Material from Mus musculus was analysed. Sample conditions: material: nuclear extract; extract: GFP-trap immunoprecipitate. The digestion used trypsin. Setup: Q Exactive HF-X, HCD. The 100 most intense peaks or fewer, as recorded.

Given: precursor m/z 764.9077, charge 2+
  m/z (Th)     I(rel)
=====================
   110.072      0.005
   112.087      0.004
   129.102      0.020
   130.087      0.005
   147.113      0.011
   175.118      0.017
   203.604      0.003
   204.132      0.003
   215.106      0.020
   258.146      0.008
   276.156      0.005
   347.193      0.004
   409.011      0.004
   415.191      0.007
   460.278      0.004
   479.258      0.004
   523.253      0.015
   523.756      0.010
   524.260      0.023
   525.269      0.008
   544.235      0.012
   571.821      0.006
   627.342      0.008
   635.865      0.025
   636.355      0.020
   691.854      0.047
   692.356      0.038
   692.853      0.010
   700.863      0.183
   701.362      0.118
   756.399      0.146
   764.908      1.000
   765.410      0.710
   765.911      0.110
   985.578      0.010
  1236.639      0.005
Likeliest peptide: EEREIRQQLAEK
Confidence: 0.99
Modifications: none
Chemical formula: C63H109N21O23
Precursor mass error: +0.2 ppm
Matched intensity: 83%
Bonds covered: 7 of 11
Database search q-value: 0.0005
Protein match: Splicing factor 3B subunit 1 (Sf3b1, Q99NB9)
Location: 164-175
Measured neutral mass: 1527.801 Da
Order not fixed by the main ion series: I5-Q8
Assignments: imm. R-17 112.087, y1-18 129.102, y1-17 130.087, y1 147.113, y2-18 258.146, y2 276.156, y3 347.193, b3 415.191, y4 460.278, b4 544.235, y10^2 635.865, b11^2 691.854, b11^2 13C 692.356, b11^2 13C2 692.853, parent-17^2 756.399, parent^2 764.908, parent^2 13C 765.410, parent^2 13C2 765.911, y8 985.578, b10-17 1236.639